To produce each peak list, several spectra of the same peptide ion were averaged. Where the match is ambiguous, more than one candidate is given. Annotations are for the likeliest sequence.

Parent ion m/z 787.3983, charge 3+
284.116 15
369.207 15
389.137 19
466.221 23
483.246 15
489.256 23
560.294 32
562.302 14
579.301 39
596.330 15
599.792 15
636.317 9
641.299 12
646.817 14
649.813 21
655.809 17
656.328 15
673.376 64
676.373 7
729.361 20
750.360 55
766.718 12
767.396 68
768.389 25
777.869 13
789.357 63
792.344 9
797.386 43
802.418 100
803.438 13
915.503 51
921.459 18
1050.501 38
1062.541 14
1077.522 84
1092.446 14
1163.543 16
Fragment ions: 802.418 = y7, 767.396 = b8, 673.376 = y6, 750.360 = b8-NH3, 915.503 = y8, 797.386 = y14^2, 579.301 = b6-NH3, 1050.501 = b11, 560.294 = y5, 768.389 = b8 13C, 466.221 = b5-NH3, 489.256 = y4, 921.459 = b10, 596.330 = b6, 483.246 = b5, 369.207 = b4, 284.116 = internal PGE, 1062.541 = y9, 646.817 = y11-H2O^2, 636.317 = b7-NH3
Proposed sequence: TGPINLGNPGEFTM[Oxidation]LELAENVK 99%
PTMs: oxidation on M14
Elemental formula: C103H166N26O35S
Theoretical neutral mass: 2359.1730 Da
Residues the ladder does not order: T1-I4, G7-N8, P9-G10, F12-T13, E19-K22

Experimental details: Species: Zea mays. Dissociation method: CID.